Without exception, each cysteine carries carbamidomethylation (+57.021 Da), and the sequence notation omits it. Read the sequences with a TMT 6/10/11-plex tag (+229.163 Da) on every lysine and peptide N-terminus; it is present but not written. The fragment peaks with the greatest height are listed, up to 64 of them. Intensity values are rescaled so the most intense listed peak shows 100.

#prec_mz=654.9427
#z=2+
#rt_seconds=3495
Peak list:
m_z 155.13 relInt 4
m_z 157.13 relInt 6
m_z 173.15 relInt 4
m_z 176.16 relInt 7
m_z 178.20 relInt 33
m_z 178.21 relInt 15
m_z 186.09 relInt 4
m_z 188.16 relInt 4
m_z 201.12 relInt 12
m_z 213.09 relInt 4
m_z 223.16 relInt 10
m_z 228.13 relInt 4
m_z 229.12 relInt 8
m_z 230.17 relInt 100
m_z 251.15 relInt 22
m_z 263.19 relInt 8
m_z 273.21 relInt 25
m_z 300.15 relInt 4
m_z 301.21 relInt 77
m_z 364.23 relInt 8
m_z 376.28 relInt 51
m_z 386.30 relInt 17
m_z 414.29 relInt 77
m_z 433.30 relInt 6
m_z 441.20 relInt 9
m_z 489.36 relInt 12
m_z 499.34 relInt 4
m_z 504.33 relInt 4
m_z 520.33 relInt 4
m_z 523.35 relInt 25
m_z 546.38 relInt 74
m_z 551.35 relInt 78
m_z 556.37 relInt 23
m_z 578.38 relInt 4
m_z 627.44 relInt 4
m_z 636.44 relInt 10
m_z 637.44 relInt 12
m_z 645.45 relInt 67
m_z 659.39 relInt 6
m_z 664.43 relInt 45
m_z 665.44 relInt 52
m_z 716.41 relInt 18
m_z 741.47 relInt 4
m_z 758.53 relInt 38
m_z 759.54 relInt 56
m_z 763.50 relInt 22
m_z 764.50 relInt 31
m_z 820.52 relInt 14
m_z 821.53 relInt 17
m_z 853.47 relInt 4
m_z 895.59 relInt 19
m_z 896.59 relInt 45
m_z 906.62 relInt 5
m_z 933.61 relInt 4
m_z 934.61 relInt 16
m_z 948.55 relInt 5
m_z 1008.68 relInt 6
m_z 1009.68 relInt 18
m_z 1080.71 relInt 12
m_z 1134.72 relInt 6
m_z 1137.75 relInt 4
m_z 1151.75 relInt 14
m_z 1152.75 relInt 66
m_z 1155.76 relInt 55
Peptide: ALHLVGLK
Confidence: high
PTMs: only the fixed ones | Chemical formula: C56[13C]8H111N13[15N]2O13 | Precursor error: +1.0 ppm | Explained intensity: 57% | Bond coverage: 7 of 7 | From protein: Fatty acid synthase (Fasn, P19096) | Measured neutral mass: 1307.871 Da
What each peak is: 223.16 (int LH-CO); 230.17 (cleaved tag); 251.15 (int LH); 273.21 (a(1)); 301.21 (b(1)); 364.23 (int LHL); 376.28 (y(1)); 386.30 (a(2)); 414.29 (b(2)); 489.36 (y(2)); 523.35 (a(3)); 546.38 (y(3)); 551.35 (b(3)); 627.44 (y(4)-H2O); 636.44 (a(4)); 645.45 (y(4)); 664.43 (b(4)); 758.53 (y(5)); 763.50 (b(5)); 820.52 (b(6)); 895.59 (y(6)); 933.61 (b(7)); 1008.68 (y(7))

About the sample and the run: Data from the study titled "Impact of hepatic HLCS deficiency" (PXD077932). The sample was taken from Mus musculus. Sample details: run type: fraction series; material: liver; genotype: Hlcs floxed; time: 24 h fasted; tmt mix: eGFP-injected control and iCre-injected Hlcs liver knockout; fraction: 24. Proteolysis: trypsin. Setup: Orbitrap Fusion Lumos, HCD.